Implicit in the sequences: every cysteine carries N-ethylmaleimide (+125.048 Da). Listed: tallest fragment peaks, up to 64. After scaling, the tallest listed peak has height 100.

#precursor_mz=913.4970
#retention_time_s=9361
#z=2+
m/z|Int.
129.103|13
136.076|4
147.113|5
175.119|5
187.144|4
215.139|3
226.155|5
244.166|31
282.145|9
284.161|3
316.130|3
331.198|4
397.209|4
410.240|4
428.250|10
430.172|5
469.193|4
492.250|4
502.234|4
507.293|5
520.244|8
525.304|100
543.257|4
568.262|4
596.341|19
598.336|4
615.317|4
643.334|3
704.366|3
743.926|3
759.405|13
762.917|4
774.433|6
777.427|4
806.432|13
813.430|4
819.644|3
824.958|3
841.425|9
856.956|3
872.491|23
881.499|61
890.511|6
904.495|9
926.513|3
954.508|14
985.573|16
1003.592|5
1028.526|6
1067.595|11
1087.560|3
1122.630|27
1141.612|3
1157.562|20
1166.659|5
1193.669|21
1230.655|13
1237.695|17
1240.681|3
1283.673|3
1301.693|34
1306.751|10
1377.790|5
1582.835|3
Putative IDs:
1. LTSM(+15.99)ALAHLLYAPPSPK (confidence 99%)
Mods: oxidation on M4; Theoretical neutral mass: 1824.9808 Da; Precursor mass error: -0.7 ppm; Bonds covered: 16 of 16; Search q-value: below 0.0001; Protein match: Rabconnectin-3B, isoform A (Rbcn-3B, Q9W543); Location: 1216-1232; Order not fixed by the main ion series: none
Fragment matches: 525.304 y5, 881.499 p-CH4SO++, 1301.693 b12, 244.166 y2, 1122.630 y10, 872.491 y8, 1193.669 y11, 596.341 y6, 1237.695 b12-CH4SO, 985.573 y9, 954.508 b9, 759.405 y7, 1230.655 b11, 129.103 y1-H2O, 806.432 y15++, 1067.595 b10, 428.250 y4, 1306.751 y12, 904.495 p-H2O++, 282.145 PPS internal, 841.425 b8, 520.244 b5, 774.433 y15-CH4SO++, 890.511 b9-CH4SO, 507.293 y5-H2O, 1003.592 b10-CH4SO, 1377.790 y13, 1166.659 b11-CH4SO, 147.113 y1, 226.155 y2-H2O, 777.427 b8-CH4SO, 502.234 b5-H2O, 331.198 y3, 762.917 y14++, 410.240 y4-H2O, 615.317 b6-H2O, 136.076 imm. Y, 187.144 a2, 492.250 a5, 813.430 a8, 824.958 y16-CH4SO++, 856.956 y16++, 284.161 b3-H2O, 926.513 a9, 704.366 b7, 215.139 b2, 1582.835 b15, 1283.673 b12-H2O

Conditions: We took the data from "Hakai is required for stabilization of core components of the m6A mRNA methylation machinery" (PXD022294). Sample source (organism): Drosophila melanogaster. The sample: strain: S2R+; material: cells; genotype: control knockdown (lacZ dsRNA). Cleaved with trypsin. Acquisition: HCD on Q Exactive Plus.